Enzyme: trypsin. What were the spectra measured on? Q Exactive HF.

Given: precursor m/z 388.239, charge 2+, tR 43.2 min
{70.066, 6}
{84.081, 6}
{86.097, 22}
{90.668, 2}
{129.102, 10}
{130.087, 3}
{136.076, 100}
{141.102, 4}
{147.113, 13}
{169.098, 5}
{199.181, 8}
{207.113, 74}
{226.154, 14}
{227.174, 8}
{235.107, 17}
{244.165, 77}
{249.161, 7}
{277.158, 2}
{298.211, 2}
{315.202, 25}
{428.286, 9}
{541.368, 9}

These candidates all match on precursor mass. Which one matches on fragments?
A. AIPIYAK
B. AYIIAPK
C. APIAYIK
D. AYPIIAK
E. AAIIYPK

Option B.

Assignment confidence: 0.99
Peaks accounted for: y1 (147.113), y2 (244.165), y3 (315.202), y4 (428.286), y5 (541.368), b2 (235.107), y1-H2O (129.102), y1-NH3 (130.087), y2-H2O (226.154), a2 (207.113), int. AP-CO (141.102), int. AP (169.098), int. II-CO (199.181), int. II (227.174), int. IIA (298.211), imm P (70.066), imm K-NH3 (84.081), imm L/I (86.097), imm Y (136.076)